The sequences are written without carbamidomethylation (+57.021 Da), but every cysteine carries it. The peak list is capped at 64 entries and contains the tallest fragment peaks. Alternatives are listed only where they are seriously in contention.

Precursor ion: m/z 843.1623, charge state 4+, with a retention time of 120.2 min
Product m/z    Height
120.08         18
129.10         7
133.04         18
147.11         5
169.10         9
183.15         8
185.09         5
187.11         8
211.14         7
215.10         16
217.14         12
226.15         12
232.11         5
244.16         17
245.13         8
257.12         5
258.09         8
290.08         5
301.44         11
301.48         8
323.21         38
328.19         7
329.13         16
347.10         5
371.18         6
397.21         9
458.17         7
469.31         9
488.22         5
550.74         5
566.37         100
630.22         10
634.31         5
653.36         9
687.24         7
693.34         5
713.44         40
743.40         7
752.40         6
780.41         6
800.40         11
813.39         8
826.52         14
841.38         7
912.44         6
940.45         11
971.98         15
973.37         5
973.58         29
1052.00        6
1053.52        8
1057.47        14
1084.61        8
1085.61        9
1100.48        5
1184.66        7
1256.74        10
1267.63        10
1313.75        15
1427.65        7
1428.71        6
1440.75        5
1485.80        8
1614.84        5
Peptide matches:
1) VDLCVGRPCPICPACEGN(deam)GPSVFIFPPKPK: strong, 95%
Chemical formula: C149H233N39O42S4; Mass error: +0.7 ppm; Matched intensity: 75%; Bonds covered: 18 of 29; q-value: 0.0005; Protein match: IgG heavy chain (IGHG, L8B180); Position in protein: 234-263; Measured neutral mass: 3368.620 Da
Peaks accounted for: 147.11: y1+ | 244.16: y2+ | 469.31: y4+ | 566.37: y5+ | 713.44: y6+ | 826.52: y7+ | 973.58: y8+ | 1256.74: y11+ | 1313.75: y12+ | 1485.80: y14+ | 743.40: y14++ | 1614.84: y15+ | 971.98: y18++ | 1052.00: y19++ | 215.10: b2+ | 328.19: b3+ | 488.22: b4+ | 800.40: b7+ | 1057.47: b9+ | 1267.63: b11+ | 634.31: b11++ | 1427.65: b12+ | 129.10: y1-H2O+ | 226.15: y2-H2O+ | 187.11: a2+ | 169.10: internal PA | 183.15: internal PI-CO | 185.09: internal PS | 211.14: internal PI | 258.09: internal PC | 290.08: internal CE | 323.21: internal PPK | 329.13: internal CPA | 347.10: internal CEG | 371.18: internal CPI | 458.17: internal PACE | 630.22: internal PACEGN(deam) | 120.08: imm(F) | 133.04: imm(C(cam))

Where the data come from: In terms of species, the sample is from Sus scrofa domesticus. The protease used was trypsin. The peptide ions were fragmented by HCD; the mass spectrometer was Q Exactive HF.